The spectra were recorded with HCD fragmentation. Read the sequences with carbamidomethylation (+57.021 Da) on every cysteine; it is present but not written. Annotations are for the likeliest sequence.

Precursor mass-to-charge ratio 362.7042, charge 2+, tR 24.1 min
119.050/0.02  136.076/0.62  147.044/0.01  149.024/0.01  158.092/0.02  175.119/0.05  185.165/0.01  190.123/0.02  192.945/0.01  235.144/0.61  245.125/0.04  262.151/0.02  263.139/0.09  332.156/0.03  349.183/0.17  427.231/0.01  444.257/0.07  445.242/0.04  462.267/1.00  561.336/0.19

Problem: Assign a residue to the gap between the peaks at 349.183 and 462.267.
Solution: The difference is 113.084, which corresponds to leucine or isoleucine (L/I), residue mass 113.084.

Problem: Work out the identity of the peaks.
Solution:
mz,ion
136.08,imm Y
158.09,y_1-NH3
175.12,y_1
235.14,a_2
262.15,y_2
263.14,b_2
332.16,y_3-NH3
349.18,y_3
444.26,y_4-H2O
445.24,b_4-H2O
462.27,y_4
561.34,y_5

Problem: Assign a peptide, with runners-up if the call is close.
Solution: YVLSSR
Confidence: 98%

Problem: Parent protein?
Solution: Creatine kinase S-type, mitochondrial (CKMT2, P17540), residues 159 to 164; number of other genes with the same peptide: 4.

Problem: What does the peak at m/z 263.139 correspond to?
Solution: The ion b_2 gives the peak at m/z 263.139; it corresponds to the first 2 residues (YV), charge 1+.